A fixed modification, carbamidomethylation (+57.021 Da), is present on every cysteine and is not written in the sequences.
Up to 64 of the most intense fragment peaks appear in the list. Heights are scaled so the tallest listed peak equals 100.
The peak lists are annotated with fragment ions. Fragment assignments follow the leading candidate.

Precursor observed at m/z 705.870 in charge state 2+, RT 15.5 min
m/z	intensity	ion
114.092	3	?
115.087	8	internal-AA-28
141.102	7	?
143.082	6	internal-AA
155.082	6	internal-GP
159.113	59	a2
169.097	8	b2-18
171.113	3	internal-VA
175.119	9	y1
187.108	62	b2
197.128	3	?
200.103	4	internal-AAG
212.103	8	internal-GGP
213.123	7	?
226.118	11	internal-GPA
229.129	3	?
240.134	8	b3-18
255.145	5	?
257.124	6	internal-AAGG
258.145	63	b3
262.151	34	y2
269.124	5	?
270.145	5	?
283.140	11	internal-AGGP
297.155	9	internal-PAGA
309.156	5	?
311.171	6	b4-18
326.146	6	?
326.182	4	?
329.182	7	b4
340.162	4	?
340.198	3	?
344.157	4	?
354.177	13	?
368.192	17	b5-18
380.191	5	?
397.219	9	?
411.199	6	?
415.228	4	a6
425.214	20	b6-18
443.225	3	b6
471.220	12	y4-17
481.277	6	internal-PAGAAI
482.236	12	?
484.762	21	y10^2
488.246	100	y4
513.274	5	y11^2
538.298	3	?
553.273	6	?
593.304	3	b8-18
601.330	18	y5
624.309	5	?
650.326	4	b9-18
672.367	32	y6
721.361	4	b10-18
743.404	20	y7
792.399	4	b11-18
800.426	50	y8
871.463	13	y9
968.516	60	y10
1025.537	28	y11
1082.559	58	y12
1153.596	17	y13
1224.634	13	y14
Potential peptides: {"SVAAGGPAGAAIPESR": "99%"}
Molecular formula: C59H99N19O21 | Calculated mass: 1409.7263 Da | Matched intensity: 87% | Bonds covered: 13 of 15 | Source protein: Tetrahydromethanopterin S-methyltransferase subunit C (mtrC, O27229) | Organism: Methanothermobacter thermautotrophicus | Observed mass: 1409.725 Da

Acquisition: Conditions of this sample: organism: SEM1b microbial consortium (Ruminiclostridium thermocellum, Coprothermobacter proteolyticus, Methanothermobacter thermautotrophicus and others); material: cells from culture; medium: spruce cellulose medium; time: 13 h. The digestion used trypsin. Setup: Q Exactive, HCD.